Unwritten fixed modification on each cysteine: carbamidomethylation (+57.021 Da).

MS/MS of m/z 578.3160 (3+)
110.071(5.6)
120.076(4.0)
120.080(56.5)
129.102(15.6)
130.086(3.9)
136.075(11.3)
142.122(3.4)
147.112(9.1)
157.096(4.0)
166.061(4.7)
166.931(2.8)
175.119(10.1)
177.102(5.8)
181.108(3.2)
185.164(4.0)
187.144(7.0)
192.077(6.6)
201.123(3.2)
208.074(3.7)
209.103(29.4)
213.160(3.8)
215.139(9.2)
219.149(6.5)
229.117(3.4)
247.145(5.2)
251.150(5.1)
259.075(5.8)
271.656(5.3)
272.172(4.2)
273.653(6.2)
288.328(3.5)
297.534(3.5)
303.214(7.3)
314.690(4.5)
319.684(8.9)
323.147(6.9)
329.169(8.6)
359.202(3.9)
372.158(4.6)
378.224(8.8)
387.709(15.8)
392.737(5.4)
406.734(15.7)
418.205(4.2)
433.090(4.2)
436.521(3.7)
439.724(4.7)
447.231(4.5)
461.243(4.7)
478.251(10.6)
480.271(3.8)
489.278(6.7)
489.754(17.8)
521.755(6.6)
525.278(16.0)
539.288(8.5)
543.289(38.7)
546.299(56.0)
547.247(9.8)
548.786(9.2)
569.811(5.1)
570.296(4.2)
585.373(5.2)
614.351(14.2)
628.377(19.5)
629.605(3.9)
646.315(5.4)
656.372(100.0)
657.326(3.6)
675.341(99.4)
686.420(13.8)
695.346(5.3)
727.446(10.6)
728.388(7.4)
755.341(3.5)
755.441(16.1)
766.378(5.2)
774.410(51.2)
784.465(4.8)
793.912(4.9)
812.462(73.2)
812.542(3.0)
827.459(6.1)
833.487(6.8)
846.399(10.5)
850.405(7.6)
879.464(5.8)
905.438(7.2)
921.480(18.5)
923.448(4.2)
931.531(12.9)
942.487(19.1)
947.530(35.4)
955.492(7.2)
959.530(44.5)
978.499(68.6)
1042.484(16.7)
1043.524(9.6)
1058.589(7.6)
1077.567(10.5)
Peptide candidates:
  RTTPSIVGFVEGGERK (0.99)
Calculated monoisotopic mass: 1731.9268 Da; Mass error: -0.4 ppm; Intensity explained: 67%; Backbone bonds with an ion: 11 of 15; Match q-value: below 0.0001; Source protein: Chaperone protein DnaK (dnaK, A0A2G8I9B2); Species: Prevotella intermedia; Neutral mass: 1731.926 Da
Annotation:
mz,ion
147.112,y1
303.214,y2
489.278,y4
546.299,y5
273.653,y5++
675.341,y6
774.410,y7
387.709,y7++
921.480,y8
461.243,y8++
978.499,y9
489.754,y9++
1077.567,y10
539.288,y10++
359.202,b3
543.289,b5
656.372,b6
755.441,b7
378.224,b7++
812.462,b8
406.734,b8++
959.530,b9
480.271,b9++
793.912,b15++
129.102,y1-H2O
130.086,y1-NH3
657.326,y6-H2O
329.169,y6-H2O++
525.278,b5-H2O
319.684,b6-H2O++
628.377,a6
727.446,a7
784.465,a8
931.531,a9
157.096,internal VG
185.164,internal IV-CO
201.123,internal SI
213.160,internal IV
219.149,internal FV-CO
229.117,internal VE
247.145,internal FV
120.080,imm. F

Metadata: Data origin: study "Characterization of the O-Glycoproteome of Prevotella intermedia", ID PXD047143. This one is from Prevotella intermedia ATCC 25611 = DSM 20706. The peptides result from digestion with trypsin. Measured on Orbitrap Fusion Lumos.